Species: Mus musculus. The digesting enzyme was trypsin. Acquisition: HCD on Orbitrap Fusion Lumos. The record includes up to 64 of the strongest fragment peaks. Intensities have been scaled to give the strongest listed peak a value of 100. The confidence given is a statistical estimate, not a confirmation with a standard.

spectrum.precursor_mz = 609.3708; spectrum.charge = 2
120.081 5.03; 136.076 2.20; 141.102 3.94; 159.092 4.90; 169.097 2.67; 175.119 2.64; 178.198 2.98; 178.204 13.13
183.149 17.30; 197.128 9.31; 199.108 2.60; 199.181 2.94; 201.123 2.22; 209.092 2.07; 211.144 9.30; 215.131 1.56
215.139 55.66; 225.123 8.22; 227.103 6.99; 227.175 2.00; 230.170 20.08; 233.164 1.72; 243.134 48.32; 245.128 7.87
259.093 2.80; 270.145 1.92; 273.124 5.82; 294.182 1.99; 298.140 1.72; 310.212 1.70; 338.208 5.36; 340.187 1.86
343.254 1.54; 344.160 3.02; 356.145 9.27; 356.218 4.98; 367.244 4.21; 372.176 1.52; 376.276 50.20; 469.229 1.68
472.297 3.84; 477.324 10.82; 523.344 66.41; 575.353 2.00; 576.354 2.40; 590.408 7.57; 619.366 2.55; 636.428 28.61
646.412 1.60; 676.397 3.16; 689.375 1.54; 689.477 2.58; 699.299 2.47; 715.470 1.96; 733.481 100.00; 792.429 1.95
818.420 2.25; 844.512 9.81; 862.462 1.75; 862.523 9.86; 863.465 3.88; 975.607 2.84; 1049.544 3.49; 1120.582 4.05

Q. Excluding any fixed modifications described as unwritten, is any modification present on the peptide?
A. Yes. Mods: a TMT 6/10/11-plex tag on K8.

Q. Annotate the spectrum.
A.
  376.276 y1+ +K(tmt)
  523.344 y2+ +F
  636.428 y3+ +L
  733.481 y4+ +P
  367.244 y4++
  862.523 y5+ +E
  975.607 y6+ +L
  243.134 b2+ +EL
  356.218 b3+ +L
  715.470 y4-H2O+
  844.512 y5-H2O+
  225.123 b2-H2O+
  338.208 b3-H2O+
  215.139 a2+
  183.149 int(PL-CO)
  199.108 int(EP-CO)
  199.181 int(LL-CO)
  209.092 int(EP-H2O)
  211.144 int(PL)
  227.103 int(EP)
  227.175 int(LL)
  340.187 int(LEP)
  120.081 Imm-F
  230.170 cleaved tag

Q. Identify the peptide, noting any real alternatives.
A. ELLEPLFK(tmt)
Conf.: near certain, 99%

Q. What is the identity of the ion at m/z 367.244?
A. m/z 367.244, ion y4++, the last 4 residues (PLFK), charge 2+.